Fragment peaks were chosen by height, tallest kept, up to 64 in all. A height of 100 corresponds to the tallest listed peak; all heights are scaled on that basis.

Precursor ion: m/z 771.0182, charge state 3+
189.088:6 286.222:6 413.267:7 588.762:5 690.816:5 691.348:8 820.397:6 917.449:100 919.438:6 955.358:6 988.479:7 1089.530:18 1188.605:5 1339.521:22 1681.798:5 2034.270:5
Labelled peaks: [(691.348, "y6"), (820.397, "y7"), (917.449, "y8"), (988.479, "y9"), (1089.530, "y10"), (1188.605, "y11"), (189.088, "b2"), (955.358, "b9")]
Peptide call: STGYGSNC(+57.02)QPAVTAPESWVGSR
P(correct): 0.90
Other possibilities: n/a
Molecular formula: C97H147N29O35S
Matched intensity: 72%
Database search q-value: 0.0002
Protein: Copper acquisition factor BIM1-like domain-containing protein (BJF96_g3250, A0A2J8FRT3)
Location: 100-121

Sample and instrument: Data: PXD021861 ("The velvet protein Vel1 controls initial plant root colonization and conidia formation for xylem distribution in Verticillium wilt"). Taxonomy: Verticillium dahliae JR2. Mycelium grown 72 h in potato dextrose medium; lysate GFP-Trap pull-down, glycine elution, chloroform-methanol precipitation, RapiGest, trypsin digestion, StageTip cleanup; nanoLC on PepMap C18 50 cm column, Q Exactive HF, HCD, label-free quantification. The digest was prepared with trypsin. The instrument in this experiment was Q Exactive HF. Multiply charged fragments may be listed at their singly charged m/z, since the data were charge-deconvoluted.